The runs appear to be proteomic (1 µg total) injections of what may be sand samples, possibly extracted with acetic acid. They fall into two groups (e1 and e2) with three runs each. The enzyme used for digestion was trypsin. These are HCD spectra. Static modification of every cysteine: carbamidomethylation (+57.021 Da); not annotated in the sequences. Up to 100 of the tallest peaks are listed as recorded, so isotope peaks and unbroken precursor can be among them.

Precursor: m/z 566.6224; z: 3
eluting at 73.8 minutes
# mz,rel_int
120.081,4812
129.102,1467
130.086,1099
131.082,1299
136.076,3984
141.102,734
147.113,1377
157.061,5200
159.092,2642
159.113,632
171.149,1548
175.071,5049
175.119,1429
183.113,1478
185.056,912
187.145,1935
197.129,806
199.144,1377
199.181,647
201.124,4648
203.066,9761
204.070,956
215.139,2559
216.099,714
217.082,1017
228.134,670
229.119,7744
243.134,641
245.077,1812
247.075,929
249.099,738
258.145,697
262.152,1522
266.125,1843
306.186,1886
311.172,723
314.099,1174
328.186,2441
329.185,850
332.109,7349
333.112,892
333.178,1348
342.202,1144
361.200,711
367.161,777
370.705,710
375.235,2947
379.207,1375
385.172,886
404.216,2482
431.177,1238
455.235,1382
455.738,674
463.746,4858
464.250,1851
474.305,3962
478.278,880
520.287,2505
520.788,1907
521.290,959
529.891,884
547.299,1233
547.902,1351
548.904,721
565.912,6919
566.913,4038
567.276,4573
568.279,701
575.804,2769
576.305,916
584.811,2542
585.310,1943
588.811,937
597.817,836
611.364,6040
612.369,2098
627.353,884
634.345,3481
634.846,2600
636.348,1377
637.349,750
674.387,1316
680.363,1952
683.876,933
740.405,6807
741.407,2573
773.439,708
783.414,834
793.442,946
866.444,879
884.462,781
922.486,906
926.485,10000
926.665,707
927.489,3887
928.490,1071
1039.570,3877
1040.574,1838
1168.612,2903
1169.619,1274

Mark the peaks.
Imm-W (159.092); internal-VV-CO (171.149); a(2) (175.071); y(1) (175.119); internal-IS-H2O (183.113); b(2)-H2O (185.056); internal-VV (199.144); internal-IS (201.124); b(2) (203.066); b(2) isotope (204.070); internal-EI-CO (215.139); internal-DE-CO (217.082); internal-EV (229.119); internal-EI (243.134); internal-DE (245.077); y(2) (262.152); y(5) 2+ (306.186); b(3)-H2O (314.099); internal-EVV (328.186); b(3) (332.109); b(3) isotope (333.112); internal-VEI (342.202); y(6) 2+ (370.705); y(3) (375.235); b(4) (431.177); y(7)-NH3 2+ (455.235); y(7)-NH3 2+ isotope (455.738); y(7) 2+ (463.746); y(7) 2+ isotope (464.250); y(4) (474.305); y(8) 2+ (520.287); y(8) 2+ isotope (520.788); y(8) 2+ 2nd isotope (521.290); y(9)-H2O 2+ (575.804); y(9)-H2O 2+ isotope (576.305); y(9) 2+ (584.811); y(9) 2+ isotope (585.310); y(5) (611.364); y(5) isotope (612.369); y(10) 2+ (634.345); y(10) 2+ isotope (634.846); y(11) 2+ (683.876); y(6) (740.405); y(6) isotope (741.407); y(7) (926.485); y(7) isotope (927.489); y(7) 2nd isotope (928.490); y(8) (1039.570); y(8) isotope (1040.574); y(9) (1168.612); y(9) isotope (1169.619)

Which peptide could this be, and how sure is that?
SDEVVEIWEHVISR
Reliability: almost certain, 99%

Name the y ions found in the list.
y1, y2, y3, y4, y5, y6, y7, y8, y9, y10 and y11.

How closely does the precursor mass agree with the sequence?
Theory gives m/z 566.6213; the error is then +2.0 ppm.

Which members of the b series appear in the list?
b2, b3 and b4.